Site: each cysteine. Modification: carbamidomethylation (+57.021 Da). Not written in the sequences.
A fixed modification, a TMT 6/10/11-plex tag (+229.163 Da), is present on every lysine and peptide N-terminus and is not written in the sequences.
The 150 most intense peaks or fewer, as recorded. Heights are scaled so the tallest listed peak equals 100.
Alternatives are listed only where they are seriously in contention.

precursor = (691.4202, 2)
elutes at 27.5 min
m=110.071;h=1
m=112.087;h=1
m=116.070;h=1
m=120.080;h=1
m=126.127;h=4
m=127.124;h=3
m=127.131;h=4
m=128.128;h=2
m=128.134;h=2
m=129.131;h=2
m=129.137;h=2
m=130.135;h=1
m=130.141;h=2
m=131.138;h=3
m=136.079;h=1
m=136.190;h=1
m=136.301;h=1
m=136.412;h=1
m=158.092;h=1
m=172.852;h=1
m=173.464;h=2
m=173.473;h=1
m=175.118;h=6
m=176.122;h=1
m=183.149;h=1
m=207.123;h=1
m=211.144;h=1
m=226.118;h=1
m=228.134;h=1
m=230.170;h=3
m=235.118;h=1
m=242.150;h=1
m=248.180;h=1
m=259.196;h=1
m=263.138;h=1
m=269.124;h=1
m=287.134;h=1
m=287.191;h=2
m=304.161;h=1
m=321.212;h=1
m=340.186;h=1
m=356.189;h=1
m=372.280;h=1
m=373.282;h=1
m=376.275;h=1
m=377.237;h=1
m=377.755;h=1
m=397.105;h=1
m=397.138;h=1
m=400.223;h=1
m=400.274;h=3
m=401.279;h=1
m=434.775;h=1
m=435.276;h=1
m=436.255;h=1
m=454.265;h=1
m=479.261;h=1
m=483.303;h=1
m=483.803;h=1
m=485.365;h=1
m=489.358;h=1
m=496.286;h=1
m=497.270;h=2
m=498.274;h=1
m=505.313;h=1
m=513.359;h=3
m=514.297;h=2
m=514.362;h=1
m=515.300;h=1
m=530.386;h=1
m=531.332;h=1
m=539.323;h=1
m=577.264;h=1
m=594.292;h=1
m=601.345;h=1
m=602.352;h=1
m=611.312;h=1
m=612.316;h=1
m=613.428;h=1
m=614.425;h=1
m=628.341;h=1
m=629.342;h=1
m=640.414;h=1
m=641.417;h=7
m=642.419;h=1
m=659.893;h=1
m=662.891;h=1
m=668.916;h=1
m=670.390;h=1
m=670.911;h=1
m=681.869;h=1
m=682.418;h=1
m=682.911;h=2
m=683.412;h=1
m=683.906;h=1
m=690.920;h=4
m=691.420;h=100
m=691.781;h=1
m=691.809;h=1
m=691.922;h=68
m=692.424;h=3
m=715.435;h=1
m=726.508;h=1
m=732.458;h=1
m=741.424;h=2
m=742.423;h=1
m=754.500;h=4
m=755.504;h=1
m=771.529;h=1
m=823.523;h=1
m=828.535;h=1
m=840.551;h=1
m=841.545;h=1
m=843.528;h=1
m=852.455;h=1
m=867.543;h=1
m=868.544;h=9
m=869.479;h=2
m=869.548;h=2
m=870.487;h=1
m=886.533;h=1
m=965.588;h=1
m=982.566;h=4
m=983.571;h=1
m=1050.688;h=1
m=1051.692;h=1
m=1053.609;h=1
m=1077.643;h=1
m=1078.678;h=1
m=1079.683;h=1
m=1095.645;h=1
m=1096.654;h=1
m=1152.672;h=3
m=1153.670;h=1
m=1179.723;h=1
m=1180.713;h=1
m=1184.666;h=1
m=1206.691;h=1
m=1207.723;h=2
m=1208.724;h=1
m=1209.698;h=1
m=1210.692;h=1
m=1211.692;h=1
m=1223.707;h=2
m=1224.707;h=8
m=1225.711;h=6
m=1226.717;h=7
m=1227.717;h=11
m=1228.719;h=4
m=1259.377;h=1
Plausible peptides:
  GLLQINPLER: very high
Precursor mass error: -2.4 ppm | Explained intensity: 80% | Cleavages seen: 9 of 9 | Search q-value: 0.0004 | Measured neutral mass: 1380.826 Da | Residues whose order the peaks leave open: none
Peaks accounted for:
m/z 112.087: R-NH3 immonium
m/z 126.127: reporter
m/z 127.124: reporter
m/z 127.131: reporter
m/z 128.128: reporter
m/z 128.134: reporter
m/z 129.131: reporter
m/z 129.137: reporter
m/z 130.135: reporter
m/z 130.141: reporter
m/z 131.138: reporter
m/z 158.092: y(1)-NH3
m/z 175.118: y(1)
m/z 176.122: y(1) iso1
m/z 183.149: internal-PL-CO
m/z 211.144: internal-PL
m/z 228.134: internal-IN
m/z 230.170: cleaved tag
m/z 242.150: internal-LQ
m/z 259.196: a(1)
m/z 287.134: y(2)-NH3
m/z 287.191: b(1)
m/z 304.161: y(2)
m/z 340.186: internal-PLE
m/z 356.189: internal-QIN
m/z 372.280: a(2)
m/z 373.282: a(2) iso1
m/z 400.223: y(3)-NH3
m/z 400.274: b(2)
m/z 401.279: b(2) iso1
m/z 485.365: a(3)
m/z 496.286: y(4)-H2O
m/z 497.270: y(4)-NH3
m/z 498.274: y(4)-NH3 iso1
m/z 513.359: b(3)
m/z 514.297: y(4)
m/z 514.362: b(3) iso1
m/z 515.300: y(4) iso1
m/z 539.323: y(9)-H2O(2+)
m/z 611.312: y(5)-NH3
m/z 612.316: y(5)-NH3 iso1
m/z 628.341: y(5)
m/z 629.342: y(5) iso1
m/z 641.417: b(4)
m/z 642.419: b(4) iso1
m/z 682.418: prec-H2O(2+)
m/z 682.911: prec-NH3(2+)
m/z 683.412: prec-NH3(2+) iso1
m/z 691.420: prec(2+)
m/z 691.922: prec(2+) iso1
m/z 692.424: prec(2+) iso2
m/z 726.508: a(5)
m/z 741.424: y(6)
m/z 742.423: y(6) iso1
m/z 754.500: b(5)
m/z 755.504: b(5) iso1
m/z 840.551: a(6)
m/z 852.455: y(7)-NH3
m/z 868.544: b(6)
m/z 869.479: y(7)
m/z 869.548: b(6) iso1
m/z 870.487: y(7) iso1
m/z 965.588: b(7)
m/z 982.566: y(8)
m/z 983.571: y(8) iso1
m/z 1050.688: a(8)
m/z 1051.692: a(8) iso1
m/z 1077.643: y(9)-H2O
m/z 1078.678: b(8)
m/z 1079.683: b(8) iso1
m/z 1095.645: y(9)
m/z 1096.654: y(9) iso1
m/z 1179.723: a(9)
m/z 1207.723: b(9)
m/z 1208.724: b(9) iso1

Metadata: Organism: Thermochaetoides thermophila. Recorded for this sample: strain: CGMCC 3.17990; material: mycelium; medium: CCM medium; time: 3 days growth; temperature: 30, 50 and 55 °C mixed in one TMT set; fraction: 2. Peptides were generated by digestion with trypsin. MS instrument: Q Exactive Plus | fragmentation: HCD.